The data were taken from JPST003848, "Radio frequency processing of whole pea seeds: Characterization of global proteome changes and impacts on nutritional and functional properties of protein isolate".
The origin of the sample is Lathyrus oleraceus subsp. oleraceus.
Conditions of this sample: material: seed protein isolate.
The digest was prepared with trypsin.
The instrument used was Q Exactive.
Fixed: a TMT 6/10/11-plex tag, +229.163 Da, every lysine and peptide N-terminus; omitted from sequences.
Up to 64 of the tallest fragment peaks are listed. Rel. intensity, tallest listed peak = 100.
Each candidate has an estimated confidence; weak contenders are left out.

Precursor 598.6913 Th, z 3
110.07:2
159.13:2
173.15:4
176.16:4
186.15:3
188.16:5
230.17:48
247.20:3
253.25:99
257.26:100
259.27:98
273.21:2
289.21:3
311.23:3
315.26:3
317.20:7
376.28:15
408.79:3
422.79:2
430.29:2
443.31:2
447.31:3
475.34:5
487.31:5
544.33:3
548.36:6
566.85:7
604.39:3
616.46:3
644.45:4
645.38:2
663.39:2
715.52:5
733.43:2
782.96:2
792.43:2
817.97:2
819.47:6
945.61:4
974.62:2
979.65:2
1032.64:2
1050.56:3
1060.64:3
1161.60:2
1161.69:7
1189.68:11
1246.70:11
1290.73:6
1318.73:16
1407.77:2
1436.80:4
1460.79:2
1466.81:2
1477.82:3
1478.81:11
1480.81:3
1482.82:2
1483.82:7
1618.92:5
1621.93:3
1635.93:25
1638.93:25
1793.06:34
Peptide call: SLNTKEDTAK (fairly confident)
Precursor error: +1.0 ppm | Explained intensity: 15% | Bonds covered: 9 of 9 | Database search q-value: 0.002 | Precursor neutral mass: 1793.052 Da | Termini: one end was not made by the enzyme | Residues the ladder does not order: none
Fragment annotation:
110.07:2 none
159.13:2 none
173.15:4 none
176.16:4 none
186.15:3 none
188.16:5 none
230.17:48 intact tag
247.20:3 none
253.25:99 none
257.26:100 none
259.27:98 none
273.21:2 none
289.21:3 a1
311.23:3 none
315.26:3 none
317.20:7 b1
376.28:15 y1
408.79:3 none
422.79:2 none
430.29:2 b2
443.31:2 none
447.31:3 y2
475.34:5 none
487.31:5 none
544.33:3 b3
548.36:6 y3
566.85:7 none
604.39:3 none
616.46:3 none
644.45:4 none
645.38:2 b4
663.39:2 y4
715.52:5 none
733.43:2 none
782.96:2 none
792.43:2 y5
817.97:2 none
819.47:6 none
945.61:4 none
974.62:2 none
979.65:2 none
1032.64:2 none
1050.56:3 none
1060.64:3 none
1161.60:2 none
1161.69:7 none
1189.68:11 none
1246.70:11 b7
1290.73:6 none
1318.73:16 none
1407.77:2 none
1436.80:4 none
1460.79:2 none
1466.81:2 none
1477.82:3 none
1478.81:11 none
1480.81:3 none
1482.82:2 none
1483.82:7 none
1618.92:5 none
1621.93:3 none
1635.93:25 none
1638.93:25 none
1793.06:34 none